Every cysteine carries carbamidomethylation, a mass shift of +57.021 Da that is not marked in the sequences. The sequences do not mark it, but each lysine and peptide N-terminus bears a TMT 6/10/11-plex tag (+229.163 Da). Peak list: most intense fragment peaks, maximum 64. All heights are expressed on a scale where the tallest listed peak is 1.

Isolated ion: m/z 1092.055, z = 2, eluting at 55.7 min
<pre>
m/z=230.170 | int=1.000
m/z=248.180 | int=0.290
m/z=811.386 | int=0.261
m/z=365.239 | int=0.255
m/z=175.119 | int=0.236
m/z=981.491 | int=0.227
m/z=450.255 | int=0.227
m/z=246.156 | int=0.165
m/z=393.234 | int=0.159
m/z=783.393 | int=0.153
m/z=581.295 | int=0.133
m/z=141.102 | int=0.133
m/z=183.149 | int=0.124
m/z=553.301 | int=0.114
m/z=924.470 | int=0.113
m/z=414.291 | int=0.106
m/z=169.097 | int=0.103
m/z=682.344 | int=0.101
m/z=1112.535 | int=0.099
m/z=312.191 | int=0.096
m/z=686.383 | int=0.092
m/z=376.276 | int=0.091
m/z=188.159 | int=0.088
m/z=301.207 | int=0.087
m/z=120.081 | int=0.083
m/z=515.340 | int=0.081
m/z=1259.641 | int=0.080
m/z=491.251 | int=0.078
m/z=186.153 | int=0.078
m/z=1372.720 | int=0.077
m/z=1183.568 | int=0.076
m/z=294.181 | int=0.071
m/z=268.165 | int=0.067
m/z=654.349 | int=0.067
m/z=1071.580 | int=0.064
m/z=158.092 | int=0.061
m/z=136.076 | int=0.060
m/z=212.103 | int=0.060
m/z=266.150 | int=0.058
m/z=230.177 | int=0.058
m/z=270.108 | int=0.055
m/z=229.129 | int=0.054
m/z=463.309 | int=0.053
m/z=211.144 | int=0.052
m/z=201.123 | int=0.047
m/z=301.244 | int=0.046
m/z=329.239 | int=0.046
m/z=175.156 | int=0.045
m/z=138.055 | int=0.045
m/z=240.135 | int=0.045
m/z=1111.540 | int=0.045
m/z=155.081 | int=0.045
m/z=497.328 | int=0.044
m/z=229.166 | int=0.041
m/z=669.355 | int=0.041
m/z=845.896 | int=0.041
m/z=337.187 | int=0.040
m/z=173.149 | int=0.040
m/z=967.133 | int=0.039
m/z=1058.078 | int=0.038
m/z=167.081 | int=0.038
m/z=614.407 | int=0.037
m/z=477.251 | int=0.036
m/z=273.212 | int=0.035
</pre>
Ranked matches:
1. YGMTEIGMALSNPLTEAR: secure
PTMs: only the fixed ones | Elemental formula: C91[13C]4H156N23[15N]O30S2 | Cleavages seen: 12 of 17 | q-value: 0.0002 | Protein match: Acyl-CoA synthetase family member 3 (Acsf3, D3ZUX7) | Location: 438-455 | Precursor neutral mass: 2182.095 Da | Residues whose order the peaks leave open: L10-N12, P13-E16
Fragment assignments: imm(Y) 136.076, y1-NH3+ 158.092, y1+ 175.119, int. PL-CO 183.149, int. LS 201.123, int. PL 211.144, int. NP 212.103, y2-NH3+ 229.129, tag ion 230.170, y2+ 246.156, int. PLT-H2O 294.181, int. PLT 312.191, a1+ 365.239, b1+ 393.234, b2+ 450.255, a3+ 553.301, b3+ 581.295, a4+ 654.349, y6-NH3+ 669.355, b4+ 682.344, y6+ 686.383, y7-NH3+ 783.393, b5+ 811.386, b6+ 924.470, b7+ 981.491, y10+ 1071.580, b8+ 1112.535, b9+ 1183.568, y12+ 1259.641, y13+ 1372.720

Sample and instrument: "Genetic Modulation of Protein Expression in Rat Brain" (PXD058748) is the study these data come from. Taxon: Rattus norvegicus. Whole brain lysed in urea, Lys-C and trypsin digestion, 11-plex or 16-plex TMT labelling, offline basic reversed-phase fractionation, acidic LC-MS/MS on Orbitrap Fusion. Recorded for this sample: material: whole brain. Peptides were produced with trypsin as the protease. Data were collected with HCD fragmentation on Orbitrap Fusion.